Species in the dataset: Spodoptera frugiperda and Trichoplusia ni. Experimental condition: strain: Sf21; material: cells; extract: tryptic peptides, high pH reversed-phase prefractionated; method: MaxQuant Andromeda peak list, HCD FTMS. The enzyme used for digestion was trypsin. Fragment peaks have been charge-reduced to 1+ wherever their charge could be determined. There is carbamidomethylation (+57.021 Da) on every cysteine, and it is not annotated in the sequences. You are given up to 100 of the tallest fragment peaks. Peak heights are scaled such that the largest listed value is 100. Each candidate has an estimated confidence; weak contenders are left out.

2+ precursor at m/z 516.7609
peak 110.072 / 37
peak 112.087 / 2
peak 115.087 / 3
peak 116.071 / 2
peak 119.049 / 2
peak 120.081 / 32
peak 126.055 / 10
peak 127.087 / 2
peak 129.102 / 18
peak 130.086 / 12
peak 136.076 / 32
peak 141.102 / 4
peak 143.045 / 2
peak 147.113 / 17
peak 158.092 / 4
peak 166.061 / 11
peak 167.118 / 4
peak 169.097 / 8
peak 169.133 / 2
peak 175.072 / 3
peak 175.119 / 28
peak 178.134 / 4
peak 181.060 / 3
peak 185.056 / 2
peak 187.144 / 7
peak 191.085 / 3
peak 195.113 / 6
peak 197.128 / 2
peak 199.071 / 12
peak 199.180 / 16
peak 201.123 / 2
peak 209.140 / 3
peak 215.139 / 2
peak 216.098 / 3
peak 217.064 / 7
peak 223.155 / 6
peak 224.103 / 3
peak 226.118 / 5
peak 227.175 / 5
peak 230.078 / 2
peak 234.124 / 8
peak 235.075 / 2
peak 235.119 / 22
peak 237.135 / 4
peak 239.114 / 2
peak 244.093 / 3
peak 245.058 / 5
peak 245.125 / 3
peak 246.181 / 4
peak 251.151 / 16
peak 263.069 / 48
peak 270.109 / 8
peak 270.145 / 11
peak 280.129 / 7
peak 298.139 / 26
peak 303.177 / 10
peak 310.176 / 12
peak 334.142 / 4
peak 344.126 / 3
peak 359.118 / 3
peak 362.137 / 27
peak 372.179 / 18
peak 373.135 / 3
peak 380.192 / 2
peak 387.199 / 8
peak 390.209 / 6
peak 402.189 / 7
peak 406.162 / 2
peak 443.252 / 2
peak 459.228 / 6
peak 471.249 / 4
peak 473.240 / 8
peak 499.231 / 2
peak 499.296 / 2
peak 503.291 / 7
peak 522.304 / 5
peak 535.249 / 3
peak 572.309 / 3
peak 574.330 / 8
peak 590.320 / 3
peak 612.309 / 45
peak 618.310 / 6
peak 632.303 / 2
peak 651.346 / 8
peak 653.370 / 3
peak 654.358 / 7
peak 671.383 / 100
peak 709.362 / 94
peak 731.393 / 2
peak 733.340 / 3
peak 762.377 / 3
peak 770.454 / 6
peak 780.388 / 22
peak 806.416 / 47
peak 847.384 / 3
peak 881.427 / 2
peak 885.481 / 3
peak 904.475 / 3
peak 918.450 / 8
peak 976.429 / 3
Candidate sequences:
1. M[+15.9949]DVPALSQR, 99%
Mods: oxidation on M1
Precursor error: +0.3 ppm
Share of listed intensity explained: 30%
Backbone bonds with an ion: 8 of 8
Observed mass: 1031.507 Da
Residues whose order the peaks leave open: none
Assigned peaks:
112.087: imm. R-NH3
158.092: y1-NH3
175.119: y1
199.071: b2-CH4SO
235.075: a2
245.058: b2-H2O
263.069: b2
298.139: b3-CH4SO
303.177: y2
334.142: a3
344.126: b3-H2O
362.137: b3
390.209: y3
503.291: y4
574.330: y5
653.370: y6-H2O
654.358: y6-NH3
671.383: y6
770.454: y7
885.481: y8